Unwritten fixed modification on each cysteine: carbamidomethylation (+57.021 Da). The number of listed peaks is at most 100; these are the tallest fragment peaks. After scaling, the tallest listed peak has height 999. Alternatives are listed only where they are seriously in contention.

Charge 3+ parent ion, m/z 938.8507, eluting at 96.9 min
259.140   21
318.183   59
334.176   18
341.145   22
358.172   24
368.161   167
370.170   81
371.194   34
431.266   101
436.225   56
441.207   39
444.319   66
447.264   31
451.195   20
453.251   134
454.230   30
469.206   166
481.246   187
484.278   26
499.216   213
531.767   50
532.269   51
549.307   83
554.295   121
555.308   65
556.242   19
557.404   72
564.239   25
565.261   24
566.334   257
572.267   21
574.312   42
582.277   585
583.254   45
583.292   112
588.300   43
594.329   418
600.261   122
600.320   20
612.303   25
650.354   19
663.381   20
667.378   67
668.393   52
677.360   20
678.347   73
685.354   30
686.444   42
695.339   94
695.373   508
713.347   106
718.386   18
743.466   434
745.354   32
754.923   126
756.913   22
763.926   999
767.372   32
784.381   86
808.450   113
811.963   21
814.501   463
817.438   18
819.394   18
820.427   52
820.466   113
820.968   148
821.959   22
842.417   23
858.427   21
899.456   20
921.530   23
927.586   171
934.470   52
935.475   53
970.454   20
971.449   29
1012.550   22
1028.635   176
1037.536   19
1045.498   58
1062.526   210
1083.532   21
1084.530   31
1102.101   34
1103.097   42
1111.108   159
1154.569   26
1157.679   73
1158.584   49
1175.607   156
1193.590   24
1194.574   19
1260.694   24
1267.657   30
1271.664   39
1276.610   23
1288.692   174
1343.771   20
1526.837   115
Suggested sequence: YGFLLPENQIIPSGQETLAGELALLK
Reliability: 0.50
Lower-ranked matches: YGFLLPENQILPSGQETLAGELALLK [0.50]
Neutral mass: 2813.530 Da
Peak identities (top candidate):
m/z 318.18: GFL internal
m/z 341.15: PEN internal
m/z 368.16: b3
m/z 370.17: PSGQ internal
m/z 371.19: LAGE internal
m/z 431.27: GFLL internal
m/z 444.32: y4
m/z 453.25: a4
m/z 454.23: LPEN internal
m/z 469.21: PENQ internal
m/z 481.25: b4
m/z 499.22: PSGQE internal
m/z 557.40: y5
m/z 566.33: a5
m/z 594.33: b5
m/z 600.26: PSGQET internal
m/z 686.44: y6
m/z 695.37: PENQII internal
m/z 743.47: y7
m/z 754.92: y15-H2O++
m/z 763.93: y15++
m/z 814.50: y8
m/z 820.43: b7
m/z 820.47: y16++
m/z 820.97: y16++ iso1
m/z 927.59: y9
m/z 934.47: b8
m/z 935.48: b8 iso1
m/z 1028.64: y10
m/z 1045.50: b9-NH3
m/z 1062.53: b9
m/z 1102.10: y21-H2O++
m/z 1111.11: y21++
m/z 1157.68: y11
m/z 1158.58: b10-NH3
m/z 1175.61: b10
m/z 1260.69: a11
m/z 1271.66: b11-NH3
m/z 1288.69: b11
m/z 1526.84: y15

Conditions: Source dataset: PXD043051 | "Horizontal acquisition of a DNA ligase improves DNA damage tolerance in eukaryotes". The sample originates from Adineta vaga. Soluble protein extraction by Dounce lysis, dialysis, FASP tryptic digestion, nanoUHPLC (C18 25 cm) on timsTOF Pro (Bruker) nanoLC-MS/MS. Sample details: material: whole animal soluble protein extract. The proteins had been digested by trypsin. The experiment used timsTOF Pro as its mass spectrometer.